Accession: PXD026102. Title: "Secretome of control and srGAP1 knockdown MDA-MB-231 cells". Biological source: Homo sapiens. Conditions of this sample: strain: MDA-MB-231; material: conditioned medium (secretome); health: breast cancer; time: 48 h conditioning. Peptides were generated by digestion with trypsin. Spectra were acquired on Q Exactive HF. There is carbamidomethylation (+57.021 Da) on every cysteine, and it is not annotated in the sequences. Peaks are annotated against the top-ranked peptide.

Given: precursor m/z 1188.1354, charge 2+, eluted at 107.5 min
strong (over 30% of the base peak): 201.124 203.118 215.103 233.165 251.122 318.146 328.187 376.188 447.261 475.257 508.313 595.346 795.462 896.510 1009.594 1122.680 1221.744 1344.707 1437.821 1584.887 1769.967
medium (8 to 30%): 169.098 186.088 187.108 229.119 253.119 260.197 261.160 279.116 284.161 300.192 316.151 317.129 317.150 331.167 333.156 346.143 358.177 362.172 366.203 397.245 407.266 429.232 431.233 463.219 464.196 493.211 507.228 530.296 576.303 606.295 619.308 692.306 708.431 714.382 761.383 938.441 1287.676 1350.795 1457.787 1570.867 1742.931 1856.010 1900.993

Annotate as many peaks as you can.
260.197	y2 +IK
407.266	y3 +F
508.313	y4 +T
595.346	y5 +S
708.431	y6 +I
795.462	y7 +S
896.510	y8 +T
1009.594	y9 +L
1122.680	y10 +L
1221.744	y11 +V
1350.795	y12 +E
1437.821	y13 +S
1584.887	y14 +F
1769.967	y16 +GQ
215.103	b2 +VD
328.187	b3 +L
475.257	b4 +F
606.295	b5 +M
938.441	b8 +GQF
187.108	a2
300.192	a3
447.261	a4
186.088	internal GQ
201.124	internal SI
229.119	internal DL
233.165	internal LF-CO
251.122	internal FM-CO
261.160	internal LF
279.116	internal FM
316.151	internal SEV
317.129	internal MGQ
333.156	internal GQF
376.188	internal DLF
429.232	internal SEVL
463.219	internal FSEV
464.196	internal FMGQ
507.228	internal DLFM

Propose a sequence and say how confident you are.
VDLFMGQFSEVLLTSISTFIK [confident]

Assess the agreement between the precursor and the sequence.
The calculated m/z is 1188.1320, so the error is +2.9 ppm.

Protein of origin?
Hepatocyte growth factor receptor (MET, P08581), residues 427 to 447.